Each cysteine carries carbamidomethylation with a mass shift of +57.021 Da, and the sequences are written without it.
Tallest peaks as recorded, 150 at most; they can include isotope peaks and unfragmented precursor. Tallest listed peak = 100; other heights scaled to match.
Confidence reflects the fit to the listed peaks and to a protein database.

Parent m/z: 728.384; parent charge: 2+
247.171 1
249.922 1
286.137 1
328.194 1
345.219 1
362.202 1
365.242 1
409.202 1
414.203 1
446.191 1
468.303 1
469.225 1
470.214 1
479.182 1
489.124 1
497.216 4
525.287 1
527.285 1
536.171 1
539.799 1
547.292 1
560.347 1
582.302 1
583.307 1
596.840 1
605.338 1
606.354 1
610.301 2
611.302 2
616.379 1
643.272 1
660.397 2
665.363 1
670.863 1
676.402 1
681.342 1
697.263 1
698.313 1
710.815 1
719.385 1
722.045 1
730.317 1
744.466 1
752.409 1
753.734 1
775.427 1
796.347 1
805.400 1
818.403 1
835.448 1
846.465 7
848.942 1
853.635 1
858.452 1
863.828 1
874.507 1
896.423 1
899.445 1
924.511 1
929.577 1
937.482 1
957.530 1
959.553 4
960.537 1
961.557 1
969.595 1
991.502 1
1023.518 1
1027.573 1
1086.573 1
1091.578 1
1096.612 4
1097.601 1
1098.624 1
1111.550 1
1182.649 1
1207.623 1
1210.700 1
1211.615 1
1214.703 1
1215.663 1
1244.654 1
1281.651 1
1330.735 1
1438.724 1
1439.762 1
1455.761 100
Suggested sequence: DMIHIADTK[+86.0368]VAR
Est. probability: 35%
Runners-up: none in contention
Precursor neutral mass: 1454.753 Da
Explained peaks:
y3 +VAR	345.219
y5 +TK[+86.0368]	660.397
y6 +D	775.427
y7 +A	846.465
y8 +I	959.553
y9 +H	1096.612
y11(2+) +MI	670.863
b4	497.216
b5 +I	610.301
b6 +A	681.342
b9 +DTK[+86.0368]	1111.550
b11 +VA	1281.651
y3-NH3	328.194
y9-H2O(2+)	539.799
y10-NH3(2+)	596.840
a4	469.225
a5	582.302
precursor-H2O(2+)	719.385
precursor	1455.761

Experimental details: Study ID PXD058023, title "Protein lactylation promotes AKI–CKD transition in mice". Species sampled: Mus musculus. Experimental condition: material: kidney. The protein sample was treated with trypsin for digestion. The instrument was timsTOF Pro. The peak lists were processed by MaxQuant, which moves fragments of known charge to their 1+ m/z.